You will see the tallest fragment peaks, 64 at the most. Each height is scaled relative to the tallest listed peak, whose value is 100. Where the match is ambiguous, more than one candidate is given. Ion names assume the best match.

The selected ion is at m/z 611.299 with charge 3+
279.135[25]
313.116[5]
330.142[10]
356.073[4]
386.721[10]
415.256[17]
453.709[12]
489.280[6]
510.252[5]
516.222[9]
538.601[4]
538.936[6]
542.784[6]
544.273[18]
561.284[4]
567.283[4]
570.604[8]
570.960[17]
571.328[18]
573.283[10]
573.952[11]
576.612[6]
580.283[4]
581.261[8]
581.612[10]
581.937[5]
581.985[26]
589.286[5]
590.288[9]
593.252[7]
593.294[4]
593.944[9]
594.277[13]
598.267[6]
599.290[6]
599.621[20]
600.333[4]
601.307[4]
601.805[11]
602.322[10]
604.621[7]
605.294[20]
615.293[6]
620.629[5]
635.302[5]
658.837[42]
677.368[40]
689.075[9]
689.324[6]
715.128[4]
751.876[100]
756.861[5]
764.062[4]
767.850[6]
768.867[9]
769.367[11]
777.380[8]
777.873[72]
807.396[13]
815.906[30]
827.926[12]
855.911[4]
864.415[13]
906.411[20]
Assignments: 906.411 is y8+, 453.709 is y8++, 510.252 is y9++ +L, 658.837 is y12++ +VPT, 751.876 is y13++ +W, 815.906 is y14++ +Q, 544.273 is y14+++, 573.283 is y15+++ +S, 330.142 is b3+ +NSQ, 516.222 is b4+ +W, 615.293 is b5+ +V, 807.396 is y14-NH3++, 313.116 is b3-NH3+, 598.267 is b5-NH3+, 605.294 is precursor-H2O+++
Proposed peptide: NSQWVPTLPNSSHHLD (0.85) or other (0.15)
Formula: C80H118N24O26
Monoisotopic mass: 1830.8649 Da
Explained intensity: 37%
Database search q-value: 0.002
Protein: SWI/SNF-related matrix-associated actin-dependent regulator of chromatin subfamily B member 1 (Smarcb1, Q9Z0H3)
Location: 128-143
Organism: Mus musculus
Neutral mass: 1830.875 Da
Peptide ends: one end was not made by the enzyme

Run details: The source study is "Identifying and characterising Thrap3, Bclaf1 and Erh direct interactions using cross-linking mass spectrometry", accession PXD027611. Sample source (organism): Mus musculus. The sample: strain: mouse embryonic stem cells; material: nuclear extract; treatment: DSSO cross-linking; extract: anti-ARID1A immunoprecipitation, high-pH reversed-phase fractionated. Peptides were produced with trypsin as the protease. The mass spectrometer used was Orbitrap Fusion Lumos, with CID as the fragmentation method.